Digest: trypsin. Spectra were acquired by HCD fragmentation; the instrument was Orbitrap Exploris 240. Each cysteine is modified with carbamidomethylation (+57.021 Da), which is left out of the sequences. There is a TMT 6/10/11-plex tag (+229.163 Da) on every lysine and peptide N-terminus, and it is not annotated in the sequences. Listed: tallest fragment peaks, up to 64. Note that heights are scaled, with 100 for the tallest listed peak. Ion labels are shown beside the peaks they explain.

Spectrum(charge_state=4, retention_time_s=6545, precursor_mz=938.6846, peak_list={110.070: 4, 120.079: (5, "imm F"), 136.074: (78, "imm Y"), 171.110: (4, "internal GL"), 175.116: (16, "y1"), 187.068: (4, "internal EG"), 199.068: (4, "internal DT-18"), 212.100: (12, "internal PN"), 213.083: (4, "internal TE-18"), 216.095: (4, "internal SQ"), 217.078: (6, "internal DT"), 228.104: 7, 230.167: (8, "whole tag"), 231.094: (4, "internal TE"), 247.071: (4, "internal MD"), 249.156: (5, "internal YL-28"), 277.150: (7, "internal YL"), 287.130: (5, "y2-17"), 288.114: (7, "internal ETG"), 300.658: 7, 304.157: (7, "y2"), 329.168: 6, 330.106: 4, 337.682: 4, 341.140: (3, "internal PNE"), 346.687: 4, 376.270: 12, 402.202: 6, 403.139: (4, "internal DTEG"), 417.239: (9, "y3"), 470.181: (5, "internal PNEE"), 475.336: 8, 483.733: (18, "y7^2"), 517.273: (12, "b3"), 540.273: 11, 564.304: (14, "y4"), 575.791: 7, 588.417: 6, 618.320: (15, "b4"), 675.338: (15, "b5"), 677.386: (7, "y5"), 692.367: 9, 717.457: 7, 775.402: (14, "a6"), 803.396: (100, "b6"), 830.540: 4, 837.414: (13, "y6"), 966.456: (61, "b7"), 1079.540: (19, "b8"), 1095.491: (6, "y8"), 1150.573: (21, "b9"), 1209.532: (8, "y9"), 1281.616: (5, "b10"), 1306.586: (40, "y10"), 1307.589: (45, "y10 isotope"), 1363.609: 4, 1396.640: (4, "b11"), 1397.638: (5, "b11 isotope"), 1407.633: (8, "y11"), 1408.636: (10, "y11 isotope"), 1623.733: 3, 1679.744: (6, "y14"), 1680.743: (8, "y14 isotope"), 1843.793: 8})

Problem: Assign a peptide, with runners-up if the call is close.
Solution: GTETGQYLAMDTEGLLYGSQTPNEECLFLER 99%

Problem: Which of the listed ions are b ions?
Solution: b3, b4, b5, b6, b7, b8, b9, b10 and b11.

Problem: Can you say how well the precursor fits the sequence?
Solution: The theoretical value, m/z 938.6972, yields a relative error of -13.4 ppm.

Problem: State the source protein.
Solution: Fibroblast growth factor 1 (Fgf1, P61148), residues 73 to 103.

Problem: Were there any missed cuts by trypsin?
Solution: No.